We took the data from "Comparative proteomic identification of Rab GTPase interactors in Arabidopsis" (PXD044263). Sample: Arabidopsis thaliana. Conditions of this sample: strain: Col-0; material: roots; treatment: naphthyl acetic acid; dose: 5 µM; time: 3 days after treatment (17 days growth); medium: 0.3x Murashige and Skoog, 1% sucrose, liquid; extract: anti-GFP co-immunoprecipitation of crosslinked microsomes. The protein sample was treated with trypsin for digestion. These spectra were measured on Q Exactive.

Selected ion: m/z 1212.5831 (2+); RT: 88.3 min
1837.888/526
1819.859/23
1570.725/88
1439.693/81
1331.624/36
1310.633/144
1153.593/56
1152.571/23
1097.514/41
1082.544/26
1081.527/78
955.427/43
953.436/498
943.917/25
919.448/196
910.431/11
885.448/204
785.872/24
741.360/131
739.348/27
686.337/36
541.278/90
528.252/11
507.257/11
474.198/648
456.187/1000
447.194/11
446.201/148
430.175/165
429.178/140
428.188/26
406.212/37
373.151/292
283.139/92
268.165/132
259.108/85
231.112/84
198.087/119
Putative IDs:
1. [Gln->pyro-Glu]-QFNTIPGLMEGTAKPDYATC[Carbamidomethyl]VK (prob. 0.99)
Modified residues: cyclisation to pyroglutamate on the N-terminus and carbamidomethylation on C20 | Elemental formula: C107H166N26O34S2 | Precursor mass error: +0.6 ppm | Bond coverage: 13 of 21 | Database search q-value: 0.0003 | Order not fixed by the main ion series: Q1-F2, P6-G7, G11-T12, P15-A18, C20-K22
What each peak is: 406.212 (y3); 507.257 (y4); 953.436 (y8); 1081.527 (y9); 1152.571 (y10); 1310.633 (y12); 1439.693 (y13); 1570.725 (y14); 785.872 (y14^2); 1837.888 (y17); 919.448 (y17^2); 259.108 (b2); 373.151 (b3); 474.198 (b4); 741.360 (b7); 1819.859 (y17-H2O); 910.431 (y17-H2O^2); 456.187 (b4-H2O); 1097.514 (b10-NH3); 231.112 (a2); 446.201 (a4); 268.165 (int IPG); 528.252 (int PGLME)